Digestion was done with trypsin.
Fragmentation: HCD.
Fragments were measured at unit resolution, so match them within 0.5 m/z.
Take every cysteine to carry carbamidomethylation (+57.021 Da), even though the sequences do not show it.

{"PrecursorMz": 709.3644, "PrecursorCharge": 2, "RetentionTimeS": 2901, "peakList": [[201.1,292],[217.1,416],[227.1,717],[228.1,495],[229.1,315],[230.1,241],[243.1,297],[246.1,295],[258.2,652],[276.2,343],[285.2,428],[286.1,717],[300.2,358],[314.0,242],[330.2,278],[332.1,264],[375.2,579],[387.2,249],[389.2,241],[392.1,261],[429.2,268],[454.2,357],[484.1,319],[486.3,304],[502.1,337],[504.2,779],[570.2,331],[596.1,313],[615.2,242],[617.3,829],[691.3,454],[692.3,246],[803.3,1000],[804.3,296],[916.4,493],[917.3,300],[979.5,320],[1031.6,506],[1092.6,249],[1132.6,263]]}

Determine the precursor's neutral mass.
(m/z − 1.00728) × 2 = 1416.714 Da.

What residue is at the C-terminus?
Lysine (K).

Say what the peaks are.
mz,ion
258.2,a3
276.2,y2
286.1,b3
375.2,y3
387.2,b4
484.1,b5-H2O
502.1,b5
504.2,y4
615.2,b6
617.3,y5
803.3,y6
804.3,y6 13C
916.4,y7
917.3,y7 13C
1031.6,y8
1132.6,y9

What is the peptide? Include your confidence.
LGDTDLWIEVEK
Probability correct: 99%

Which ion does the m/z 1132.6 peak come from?
The m/z 1132.6 peak is y9, meaning the last 9 residues (TDLWIEVEK), charge 1+.

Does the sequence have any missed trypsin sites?
None.